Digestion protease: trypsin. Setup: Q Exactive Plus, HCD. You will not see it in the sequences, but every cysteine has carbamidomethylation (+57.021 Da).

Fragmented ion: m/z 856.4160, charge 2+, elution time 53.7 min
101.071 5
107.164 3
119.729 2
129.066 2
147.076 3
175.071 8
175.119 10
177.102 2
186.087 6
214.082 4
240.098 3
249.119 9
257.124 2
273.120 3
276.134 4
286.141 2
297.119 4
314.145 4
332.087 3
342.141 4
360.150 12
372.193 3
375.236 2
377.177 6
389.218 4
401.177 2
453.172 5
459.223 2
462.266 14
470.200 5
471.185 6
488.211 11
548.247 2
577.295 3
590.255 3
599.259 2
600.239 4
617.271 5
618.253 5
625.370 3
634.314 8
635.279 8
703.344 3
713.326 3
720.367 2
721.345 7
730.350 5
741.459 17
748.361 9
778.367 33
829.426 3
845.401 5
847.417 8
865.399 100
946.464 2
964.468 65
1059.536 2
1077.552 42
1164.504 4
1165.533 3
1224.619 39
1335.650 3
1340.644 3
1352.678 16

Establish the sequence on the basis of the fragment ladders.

The precursor at m/z 856.4160 with charge 2+ has a neutral mass of 1710.817 Da.

Here is the y series, read from the C-terminus and starting from water plus a proton (19.018):
y1 175.119: +156.101 = R
y3 375.236: +200.117 = perhaps L/I + S, or T + V (order unknown)
y4 462.266: +87.030 = S
y5 577.295: +115.029 = D
y6 634.314: +57.019 = G
y7 721.345: +87.031 = S
y8 778.367: +57.022 = G
y9 865.399: +87.032 = S
y10 964.468: +99.069 = V
y11 1077.552: +113.084 = L/I
y12 1224.619: +147.067 = F
y13 1352.678: +128.059 = Q
How far from the last y ion to MH+? 359.15 = residues left unassigned

b ladder from the N-terminus, baseline proton = 1.007:
b2 175.071: +174.064 = maybe S + S
b4 360.150: +185.079 = perhaps A + N, or G + Q (order unknown)
b5 488.211: +128.061 = Q
b6 635.279: +147.068 = F
b7 748.361: +113.082 = L/I

From these steps alone: [gap 174.064][gap 185.079]QFLVSGSGDS[gap 200.117]R. L is written for L/I.

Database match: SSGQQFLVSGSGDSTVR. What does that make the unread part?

174.064: SS, 174.064 by calculation
185.079: GQ, 185.080 by calculation
200.117: TV, 200.116 by calculation
The whole peptide comes to 1710.817 Da, against 1710.817 measured.

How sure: 0.99
Annotated peaks: 101.071 (immonium Q), 147.076 (a2), 175.071 (b2), 175.119 (y1), 186.087 (int. GQ), 214.082 (b3-H2O), 257.124 (int. QQ), 273.120 (int. SGQ), 276.134 (int. QF), 314.145 (int. GQQ), 342.141 (b4-H2O), 360.150 (b4), 375.236 (y3), 389.218 (int. QFL), 401.177 (int. SGQQ), 462.266 (y4), 470.200 (b5-H2O), 471.185 (b5-NH3), 488.211 (b5), 577.295 (y5), 617.271 (b6-H2O), 618.253 (b6-NH3), 634.314 (y6), 635.279 (b6), 720.367 (a7), 721.345 (y7), 730.350 (b7-H2O), 748.361 (b7), 778.367 (y8), 829.426 (b8-H2O), 865.399 (y9), 946.464 (y10-H2O), 964.468 (y10), 1059.536 (y11-H2O), 1077.552 (y11), 1224.619 (y12), 1335.650 (y13-NH3), 1352.678 (y13)